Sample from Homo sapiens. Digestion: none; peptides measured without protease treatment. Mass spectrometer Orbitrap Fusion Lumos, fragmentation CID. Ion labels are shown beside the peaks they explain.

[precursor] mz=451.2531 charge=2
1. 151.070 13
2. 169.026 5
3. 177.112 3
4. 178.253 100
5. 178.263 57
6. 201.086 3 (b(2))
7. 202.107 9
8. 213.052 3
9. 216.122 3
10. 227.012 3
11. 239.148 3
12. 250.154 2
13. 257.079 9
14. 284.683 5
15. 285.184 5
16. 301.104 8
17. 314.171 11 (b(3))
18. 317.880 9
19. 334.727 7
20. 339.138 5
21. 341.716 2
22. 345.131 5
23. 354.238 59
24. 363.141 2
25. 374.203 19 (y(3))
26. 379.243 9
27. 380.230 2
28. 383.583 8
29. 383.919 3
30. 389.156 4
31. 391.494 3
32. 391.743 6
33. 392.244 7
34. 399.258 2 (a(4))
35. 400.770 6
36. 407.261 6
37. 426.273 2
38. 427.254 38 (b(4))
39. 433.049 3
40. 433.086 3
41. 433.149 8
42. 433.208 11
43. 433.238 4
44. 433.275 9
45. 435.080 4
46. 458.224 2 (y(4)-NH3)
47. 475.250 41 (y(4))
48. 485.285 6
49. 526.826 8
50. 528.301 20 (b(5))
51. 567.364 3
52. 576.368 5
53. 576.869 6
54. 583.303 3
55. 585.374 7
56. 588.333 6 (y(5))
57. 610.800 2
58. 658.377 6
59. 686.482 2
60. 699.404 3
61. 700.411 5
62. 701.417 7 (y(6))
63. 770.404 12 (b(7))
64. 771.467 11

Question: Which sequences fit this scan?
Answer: AEIITNQI
Probability correct: 0.95
Other contenders: none in contention

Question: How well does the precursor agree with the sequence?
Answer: The calculated value is m/z 451.2531, and the resulting error is 0.0 ppm.

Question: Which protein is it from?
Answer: Glucocorticoid receptor (NR3C1, P04150), residues 754 to 761.

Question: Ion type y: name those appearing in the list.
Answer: y3, y4, y5 and y6.